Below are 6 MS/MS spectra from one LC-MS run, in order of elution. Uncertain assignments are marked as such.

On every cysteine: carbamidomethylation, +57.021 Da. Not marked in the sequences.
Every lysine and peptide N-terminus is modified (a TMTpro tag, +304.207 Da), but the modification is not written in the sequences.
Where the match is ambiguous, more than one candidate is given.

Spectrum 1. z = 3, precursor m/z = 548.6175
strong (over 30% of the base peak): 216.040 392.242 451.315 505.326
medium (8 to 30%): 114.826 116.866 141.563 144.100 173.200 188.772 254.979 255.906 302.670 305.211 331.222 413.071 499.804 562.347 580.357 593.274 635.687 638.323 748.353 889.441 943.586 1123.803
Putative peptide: SIY(ph)SQTEK - 90%; SIYS(ph)QTEK - 5%
Order not shown by the fragments: S4-T6
Peak identities (first sequence): {"216.040": "imm(Y(ph))", "305.211": "intact tag", "392.242": "b1", "451.315": "y1", "505.326": "b2", "562.347": "y2-H2O", "580.357": "y2", "748.353": "b3"}

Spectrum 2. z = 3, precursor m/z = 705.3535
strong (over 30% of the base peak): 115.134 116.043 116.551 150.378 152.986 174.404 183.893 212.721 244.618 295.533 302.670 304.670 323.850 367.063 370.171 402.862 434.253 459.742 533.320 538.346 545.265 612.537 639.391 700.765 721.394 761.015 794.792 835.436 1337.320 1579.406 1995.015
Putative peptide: EVSTNT(ph)AM(ox)IQTSK - 95%
Order not shown by the fragments: S3-T4, T6-Q10, S12-K13
Peak identities: {"434.253": "b1", "533.320": "b2", "538.346": "y2", "639.391": "y3", "721.394": "b4", "835.436": "b5"}

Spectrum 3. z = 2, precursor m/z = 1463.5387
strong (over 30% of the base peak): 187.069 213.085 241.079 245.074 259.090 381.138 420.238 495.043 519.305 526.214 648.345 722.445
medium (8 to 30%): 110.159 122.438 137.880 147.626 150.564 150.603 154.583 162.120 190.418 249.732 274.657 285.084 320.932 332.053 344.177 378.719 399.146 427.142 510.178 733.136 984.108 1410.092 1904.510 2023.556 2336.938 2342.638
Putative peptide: DVEGGTEGEGTEEGEET(ph)EGEEEED - 30%; DVEGGTEGEGT(ph)EEGEETEGEEEED - 20%; DVEGGT(ph)EGEGTEEGEETEGEEEED - 5%
Peak identities (first sequence): {"245.074": "y2-H2O", "420.238": "b1", "519.305": "b2", "648.345": "b3"}

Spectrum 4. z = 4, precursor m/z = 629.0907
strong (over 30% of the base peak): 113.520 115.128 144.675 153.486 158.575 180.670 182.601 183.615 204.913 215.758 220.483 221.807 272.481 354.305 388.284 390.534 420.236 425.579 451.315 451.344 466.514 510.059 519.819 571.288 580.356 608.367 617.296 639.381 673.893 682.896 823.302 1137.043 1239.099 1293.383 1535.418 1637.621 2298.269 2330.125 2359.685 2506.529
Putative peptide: DVSKGS(ph)ISIQTEEK - 60%; DVSKGSIS(ph)IQTEEK - 20%; DVS(ph)KGSISIQTEEK - 5%
Peak identities (first sequence): {"420.236": "b1", "451.315": "y1", "519.819": "b4++", "580.356": "y2", "639.381": "b7-H3PO4++", "682.896": "b8-H3PO4++"}

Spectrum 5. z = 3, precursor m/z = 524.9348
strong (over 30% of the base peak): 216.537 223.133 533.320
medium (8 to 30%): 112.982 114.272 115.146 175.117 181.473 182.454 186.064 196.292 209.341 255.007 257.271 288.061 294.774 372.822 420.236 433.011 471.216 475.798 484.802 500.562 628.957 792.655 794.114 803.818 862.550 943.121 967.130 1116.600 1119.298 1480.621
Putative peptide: DLLS(ph)ISDGRGR - 55%; DLLSIS(ph)DGRGR - 35%
Peak identities (first sequence): {"175.117": "y1", "223.133": "y4++", "420.236": "b1", "533.320": "b2"}

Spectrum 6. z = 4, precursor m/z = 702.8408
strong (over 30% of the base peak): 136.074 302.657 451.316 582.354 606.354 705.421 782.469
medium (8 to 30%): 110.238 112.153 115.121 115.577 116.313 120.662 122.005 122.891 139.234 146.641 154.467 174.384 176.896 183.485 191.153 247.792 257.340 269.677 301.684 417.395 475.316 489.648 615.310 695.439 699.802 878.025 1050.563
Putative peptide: GLMVY(ph)ANQVASDM(ox)M(ox)VSLMK - 75%; GLMVYANQVAS(ph)DM(ox)M(ox)VSLMK - 15%
Peak identities (first sequence): {"136.074": "imm(Y)", "451.316": "y1", "475.316": "b2", "582.354": "y2", "606.354": "b3", "695.439": "y3", "705.421": "b4", "782.469": "y4"}

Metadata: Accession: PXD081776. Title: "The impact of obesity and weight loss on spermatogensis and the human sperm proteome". Organism(s): Homo sapiens. Proteins were cut into peptides with trypsin. Setup: Q Exactive, HCD.